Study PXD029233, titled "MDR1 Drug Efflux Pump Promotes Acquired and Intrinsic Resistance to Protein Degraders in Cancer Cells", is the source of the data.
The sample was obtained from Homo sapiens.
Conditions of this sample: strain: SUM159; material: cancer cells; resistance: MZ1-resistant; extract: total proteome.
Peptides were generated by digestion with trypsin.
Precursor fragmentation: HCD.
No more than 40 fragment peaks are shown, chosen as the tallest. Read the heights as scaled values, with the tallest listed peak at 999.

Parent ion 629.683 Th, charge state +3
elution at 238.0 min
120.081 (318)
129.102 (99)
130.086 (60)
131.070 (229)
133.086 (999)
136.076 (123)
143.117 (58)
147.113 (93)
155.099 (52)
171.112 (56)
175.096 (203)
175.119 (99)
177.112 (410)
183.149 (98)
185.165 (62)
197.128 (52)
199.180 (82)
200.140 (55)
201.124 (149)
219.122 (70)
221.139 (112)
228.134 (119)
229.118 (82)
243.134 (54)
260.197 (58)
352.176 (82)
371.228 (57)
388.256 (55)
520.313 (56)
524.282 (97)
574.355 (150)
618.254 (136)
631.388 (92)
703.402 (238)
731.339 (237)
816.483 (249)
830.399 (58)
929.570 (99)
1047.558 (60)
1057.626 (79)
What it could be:
1. DIM[Oxidation]QNIVQILESVQLK	0.99
Modified residues: oxidation on M3 | Monoisotopic mass: 1886.0183 Da | Explained intensity: 34% | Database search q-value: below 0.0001 | Neutral mass: 1886.027 Da | Residues the ladder does not order: D1-I2, M3-N5, S12-V13
Explained peaks: y1-H2O at 129.102, y1-NH3 at 130.086, y1 at 147.113, a2 at 201.124, b2 at 229.118, y2 at 260.197, y3-NH3 at 371.228, y3 at 388.256, y9-H2O 2+ at 520.313, y5 at 574.355, b5 at 618.254, y6 at 703.402, b6 at 731.339, y7 at 816.483, y8 at 929.570, y9 at 1057.626